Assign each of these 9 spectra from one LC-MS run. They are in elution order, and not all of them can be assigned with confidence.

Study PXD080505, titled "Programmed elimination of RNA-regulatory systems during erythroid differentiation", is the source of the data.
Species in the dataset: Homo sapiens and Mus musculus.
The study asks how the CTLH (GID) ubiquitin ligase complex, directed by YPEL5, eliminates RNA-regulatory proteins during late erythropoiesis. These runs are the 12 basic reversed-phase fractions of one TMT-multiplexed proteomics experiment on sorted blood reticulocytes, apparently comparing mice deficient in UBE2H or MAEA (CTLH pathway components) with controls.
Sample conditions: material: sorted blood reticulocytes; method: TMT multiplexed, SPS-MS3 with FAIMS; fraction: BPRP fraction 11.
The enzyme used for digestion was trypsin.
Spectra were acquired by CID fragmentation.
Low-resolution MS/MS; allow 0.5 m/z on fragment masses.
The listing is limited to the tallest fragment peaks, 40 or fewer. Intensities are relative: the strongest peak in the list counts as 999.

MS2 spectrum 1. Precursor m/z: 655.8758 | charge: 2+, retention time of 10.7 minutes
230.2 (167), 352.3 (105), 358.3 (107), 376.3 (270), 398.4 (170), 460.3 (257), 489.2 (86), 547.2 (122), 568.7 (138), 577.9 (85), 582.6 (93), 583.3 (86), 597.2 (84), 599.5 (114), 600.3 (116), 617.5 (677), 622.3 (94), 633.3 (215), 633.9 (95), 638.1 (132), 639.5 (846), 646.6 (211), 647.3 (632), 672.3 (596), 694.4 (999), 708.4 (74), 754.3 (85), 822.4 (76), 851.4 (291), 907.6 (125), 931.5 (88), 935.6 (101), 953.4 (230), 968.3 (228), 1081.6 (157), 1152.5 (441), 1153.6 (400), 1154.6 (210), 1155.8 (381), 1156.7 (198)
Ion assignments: 376.3 (y1 +K(+229.16)) | 489.2 (y2 +I) | 617.5 (y3 +Q) | 754.3 (y4 +D(+21.98)) | 953.4 (y6 +AQ) | 358.3 (b1 +(+229.16)-Q) | 694.4 (b4 +AQD(+21.98)) | 822.4 (b5 +Q) | 935.6 (b6 +I) | 599.5 (y3-H2O) | 647.3 (p-H2O^2+)
Matches:
1. (+229.16)-QAQDQIK(+229.16) plus a sodium ion in place of a proton (+21.982 Da), site not determined | 90%
Protein: Ezrin (Ezr, P26040) | Observed mass: 1309.737 Da

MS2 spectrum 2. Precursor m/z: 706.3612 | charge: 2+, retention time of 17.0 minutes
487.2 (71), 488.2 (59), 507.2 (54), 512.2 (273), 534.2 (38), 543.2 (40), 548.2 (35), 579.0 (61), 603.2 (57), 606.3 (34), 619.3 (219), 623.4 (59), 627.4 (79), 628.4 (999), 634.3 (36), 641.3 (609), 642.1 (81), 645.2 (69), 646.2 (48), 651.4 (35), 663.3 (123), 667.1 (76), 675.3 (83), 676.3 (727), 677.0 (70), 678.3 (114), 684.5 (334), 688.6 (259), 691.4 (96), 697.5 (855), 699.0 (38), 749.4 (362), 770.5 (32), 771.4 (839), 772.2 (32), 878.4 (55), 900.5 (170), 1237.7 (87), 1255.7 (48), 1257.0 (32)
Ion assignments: 512.2 (y4) | 641.3 (y5 +E) | 634.3 (b4) | 771.4 (b5 +D(+21.98)) | 900.5 (b6 +E) | 1237.7 (b9 +HTV) | 619.3 (b9^2+) | 623.4 (y5-H2O) | 507.2 (a3) | 606.3 (a4) | 697.5 (p-H2O^2+) | 642.1 (y5 isotope) | 772.2 (b5 isotope)
Matches:
1. (+229.16)-ASFVDEHTVR, carrying a sodium ion in place of a proton (+21.982 Da) at an undetermined site | 40%
Observed mass: 1410.708 Da

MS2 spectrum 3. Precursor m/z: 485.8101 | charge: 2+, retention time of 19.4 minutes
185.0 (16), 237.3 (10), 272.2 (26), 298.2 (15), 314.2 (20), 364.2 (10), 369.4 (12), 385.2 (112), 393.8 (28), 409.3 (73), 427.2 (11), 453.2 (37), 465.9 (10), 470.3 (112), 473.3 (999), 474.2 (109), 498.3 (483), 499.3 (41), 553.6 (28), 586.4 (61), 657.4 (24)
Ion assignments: 473.3 (y2 +PK(+229.16)) | 586.4 (y3 +L) | 657.4 (y4 +A) | 393.8 (y5^2+ +E) | 314.2 (b3 +LAE) | 385.2 (b4 +A) | 498.3 (b5 +L) | 470.3 (a5) | 474.2 (y2 isotope) | 499.3 (b5 isotope)
Matches:
1. LAEALPK(+229.16) | 98%
Observed mass: 969.606 Da

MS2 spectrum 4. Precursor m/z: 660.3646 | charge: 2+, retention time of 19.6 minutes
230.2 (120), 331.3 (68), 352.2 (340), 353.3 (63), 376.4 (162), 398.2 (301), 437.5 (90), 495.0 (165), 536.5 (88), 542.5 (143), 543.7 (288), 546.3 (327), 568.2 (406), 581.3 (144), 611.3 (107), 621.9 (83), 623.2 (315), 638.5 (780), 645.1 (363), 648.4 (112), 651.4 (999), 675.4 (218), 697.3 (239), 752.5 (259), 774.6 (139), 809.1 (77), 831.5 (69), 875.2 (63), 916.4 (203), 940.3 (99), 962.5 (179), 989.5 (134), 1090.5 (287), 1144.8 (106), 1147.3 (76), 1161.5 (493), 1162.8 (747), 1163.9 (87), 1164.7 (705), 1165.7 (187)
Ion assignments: 376.4 (y1 +K(+229.16)) | 546.3 (y3 +GL) | 675.4 (y4 +E) | 989.5 (y6 +YE(+21.98)) | 331.3 (b1 +(+229.16)-T) | 645.1 (b3 +YE(+21.98)) | 831.5 (b5 +EG) | 916.4 (a6) | 651.4 (p-H2O^2+)
Matches:
1. (+229.16)-TYEEGLK(+229.16) with a sodium ion in place of a proton (+21.982 Da) (unlocalised) | 90%
Observed mass: 1318.715 Da

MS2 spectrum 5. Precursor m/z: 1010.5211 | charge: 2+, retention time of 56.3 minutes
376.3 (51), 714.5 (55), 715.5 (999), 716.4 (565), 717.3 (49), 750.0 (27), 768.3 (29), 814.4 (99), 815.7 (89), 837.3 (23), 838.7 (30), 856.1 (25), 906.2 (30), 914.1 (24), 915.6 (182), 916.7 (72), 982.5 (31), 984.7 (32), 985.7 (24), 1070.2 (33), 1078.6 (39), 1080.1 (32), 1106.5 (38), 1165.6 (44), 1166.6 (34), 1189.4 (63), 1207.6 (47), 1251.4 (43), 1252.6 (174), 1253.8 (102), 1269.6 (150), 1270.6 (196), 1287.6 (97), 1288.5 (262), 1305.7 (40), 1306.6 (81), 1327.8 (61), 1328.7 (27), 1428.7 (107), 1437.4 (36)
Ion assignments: 376.3 (y1 +K(+229.16)) | 715.5 (y4 +PLE) | 814.4 (y5 +V) | 915.6 (y6 +T) | 1078.6 (y7 +Y) | 1165.6 (y8 +S) | 1252.6 (y9 +S) | 768.3 (b7) | 1305.7 (b12) | 837.3 (b8-H2O) | 1287.6 (b12-H2O) | 1288.5 (b12-NH3) | 716.4 (y4 isotope) | 916.7 (y6 isotope) | 1166.6 (y8 isotope)
Matches:
1. TTYDSSLSSYTVPLEK(+229.16) | 90%
Observed mass: 2019.028 Da

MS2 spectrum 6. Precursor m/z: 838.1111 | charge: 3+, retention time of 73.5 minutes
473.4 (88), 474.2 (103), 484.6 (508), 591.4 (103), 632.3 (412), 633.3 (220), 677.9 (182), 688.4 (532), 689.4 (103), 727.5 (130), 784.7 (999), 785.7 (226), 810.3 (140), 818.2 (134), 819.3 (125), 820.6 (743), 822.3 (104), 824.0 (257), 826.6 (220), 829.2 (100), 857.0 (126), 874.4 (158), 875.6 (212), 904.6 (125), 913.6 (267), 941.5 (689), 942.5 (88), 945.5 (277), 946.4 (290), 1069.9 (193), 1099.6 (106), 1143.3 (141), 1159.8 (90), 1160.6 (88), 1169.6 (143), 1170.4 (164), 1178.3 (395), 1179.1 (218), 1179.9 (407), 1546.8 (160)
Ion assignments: 591.4 (y3 +TNK(+229.16)) | 688.4 (y4 +P) | 945.5 (y7 +GSI) | 473.4 (y7^2+) | 1169.6 (y9 +SD(+21.98)) | 632.3 (b4) | 874.4 (b6 +LE) | 784.7 (b13^2+) | 875.6 (y15-H2O^2+) | 633.3 (b4 isotope) | 689.4 (y4 isotope)
Matches:
1. (+229.16)-SSLDLEVGEIASDGSIPTNK(+229.16) and a sodium ion in place of a proton (+21.982 Da), position not fixed by the fragments | 40%
Observed mass: 2511.311 Da

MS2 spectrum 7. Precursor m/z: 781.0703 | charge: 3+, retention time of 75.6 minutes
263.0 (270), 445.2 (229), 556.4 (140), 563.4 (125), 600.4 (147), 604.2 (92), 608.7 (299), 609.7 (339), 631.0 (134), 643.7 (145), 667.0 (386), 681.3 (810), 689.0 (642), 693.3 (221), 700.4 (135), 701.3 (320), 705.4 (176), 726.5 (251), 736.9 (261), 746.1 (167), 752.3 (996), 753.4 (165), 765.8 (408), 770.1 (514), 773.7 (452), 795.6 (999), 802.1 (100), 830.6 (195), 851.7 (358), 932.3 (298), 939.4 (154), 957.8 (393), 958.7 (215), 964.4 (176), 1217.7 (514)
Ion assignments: 681.3 (y6) | 752.3 (y7 +A) | 851.7 (y8 +V) | 693.3 (y12^2+) | 957.8 (y17^2+) | 773.7 (b5) | 1217.7 (b9) | 609.7 (b9^2+) | 746.1 (b11^2+ +C(+57.02)I) | 795.6 (b12^2+ +V) | 600.4 (b9-H2O^2+) | 753.4 (y7 isotope)
Matches:
1. (+229.16)-VVETDPSPYC(+57.02)IVAPDTVIH | 90%
Protein: Transitional endoplasmic reticulum ATPase (VCP, P55072) | Observed mass: 2340.189 Da | Peptide ends: one end was not made by the enzyme

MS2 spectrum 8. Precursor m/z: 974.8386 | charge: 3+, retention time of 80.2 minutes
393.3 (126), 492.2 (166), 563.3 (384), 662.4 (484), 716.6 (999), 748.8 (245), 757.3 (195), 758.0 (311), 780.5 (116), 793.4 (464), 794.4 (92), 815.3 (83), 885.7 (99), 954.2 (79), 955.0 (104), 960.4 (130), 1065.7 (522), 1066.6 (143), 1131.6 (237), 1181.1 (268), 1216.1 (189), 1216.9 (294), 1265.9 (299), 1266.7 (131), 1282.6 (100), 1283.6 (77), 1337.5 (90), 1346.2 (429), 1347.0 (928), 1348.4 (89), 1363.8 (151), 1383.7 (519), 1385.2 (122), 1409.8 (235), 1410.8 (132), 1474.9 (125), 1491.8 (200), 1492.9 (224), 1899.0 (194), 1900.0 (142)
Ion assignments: 1363.8 (y13) | 1491.8 (y14 +Q) | 815.3 (y15^2+ +D(+21.98)) | 1065.7 (y20^2+) | 1181.1 (y22^2+ +VM) | 1216.1 (y23^2+ +A) | 1265.9 (y24^2+ +V) | 393.3 (b1 +(+229.16)-Y) | 492.2 (b2 +V) | 563.3 (b3 +A) | 662.4 (b4 +V) | 793.4 (b5 +M) | 716.6 (b11^2+) | 780.5 (b12^2+ +Q) | 885.7 (b14^2+ +PL) | 1346.2 (b23^2+) | 1337.5 (b23-H2O^2+ or b23-NH3^2+) | 794.4 (b5 isotope) | 1492.9 (y14 isotope)
Matches:
1. (+229.16)-YVAVMPPHIGDQPLTGAYTVTLDGR, carrying a sodium ion in place of a proton (+21.982 Da) at an undetermined site | 40%
Observed mass: 2921.494 Da

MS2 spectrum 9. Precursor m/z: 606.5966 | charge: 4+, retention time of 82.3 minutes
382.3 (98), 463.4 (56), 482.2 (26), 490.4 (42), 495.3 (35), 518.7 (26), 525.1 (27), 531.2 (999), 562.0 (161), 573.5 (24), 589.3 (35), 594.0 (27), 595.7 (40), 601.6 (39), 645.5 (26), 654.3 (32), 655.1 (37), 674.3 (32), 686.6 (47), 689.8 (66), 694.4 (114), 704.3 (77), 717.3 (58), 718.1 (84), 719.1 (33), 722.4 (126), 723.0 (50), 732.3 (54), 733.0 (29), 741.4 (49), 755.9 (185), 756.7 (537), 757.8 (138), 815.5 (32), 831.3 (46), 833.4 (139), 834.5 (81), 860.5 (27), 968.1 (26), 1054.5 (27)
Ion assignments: 463.4 (y2 +SK(+229.16)) | 741.4 (y4 +FM) | 495.3 (y6^2+ +PE(+21.98)) | 722.4 (y8^2+ +PK(+229.16)) | 531.2 (y9^3+ +F) | 860.5 (y10^2+ +E) | 694.4 (y13^3+ +FIT) | 490.4 (b2 +(+229.16)-LF) | 704.3 (b4 +IT) | 833.4 (b5 +E) | 718.1 (b8^2+ +FPK(+229.16)) | 815.5 (b5-H2O) | 834.5 (b5 isotope)
Matches:
1. (+229.16)-LFITEFPK(+229.16)PEFMSK(+229.16) + a sodium ion in place of a proton (+21.982 Da) (site open) | 90%
Observed mass: 2422.357 Da